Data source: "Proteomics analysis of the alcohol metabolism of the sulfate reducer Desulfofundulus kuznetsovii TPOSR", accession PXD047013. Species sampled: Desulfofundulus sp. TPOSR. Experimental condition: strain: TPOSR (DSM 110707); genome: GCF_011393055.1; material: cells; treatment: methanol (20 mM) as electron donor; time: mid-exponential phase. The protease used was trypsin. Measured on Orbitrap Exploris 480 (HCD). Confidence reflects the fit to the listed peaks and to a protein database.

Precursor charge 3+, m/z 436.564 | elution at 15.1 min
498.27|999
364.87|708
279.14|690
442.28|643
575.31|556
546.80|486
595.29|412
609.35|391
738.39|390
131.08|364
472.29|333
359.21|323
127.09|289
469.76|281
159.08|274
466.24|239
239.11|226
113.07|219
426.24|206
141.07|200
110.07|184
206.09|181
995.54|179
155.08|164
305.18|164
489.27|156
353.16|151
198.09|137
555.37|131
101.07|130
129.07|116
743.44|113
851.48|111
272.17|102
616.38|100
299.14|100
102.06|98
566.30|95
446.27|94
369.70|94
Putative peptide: GTGPGSIEHLSPR
Estimated confidence: high
PTMs: none | Monoisotopic mass: 1306.6630 Da | Share of listed intensity explained: 68% | Cleavages seen: 10 of 12 | Protein: Cobalt-precorrin 3 C17-methyltransferase (SAMN02745219_00950, A0A1M6DKQ3) | Residues the ladder does not order: G1-T2, P12-R13
Interpreted peaks: 102.06 is imm(E); 110.07 is imm(H); 127.09 is int GP-CO; 131.08 is a2; 141.07 is b2-H2O; 155.08 is int GP; 159.08 is b2; 198.09 is b3-H2O; 272.17 is y2; 299.14 is int GPGS; 305.18 is y5^2; 359.21 is y3; 364.87 is y10^3; 369.70 is y6^2; 426.24 is y7^2; 469.76 is y8^2; 472.29 is y4; 489.27 is y9-H2O^2; 498.27 is y9^2; 546.80 is y10^2; 566.30 is y11-H2O^2; 575.31 is y11^2; 609.35 is y5; 738.39 is y6; 851.48 is y7; 995.54 is y9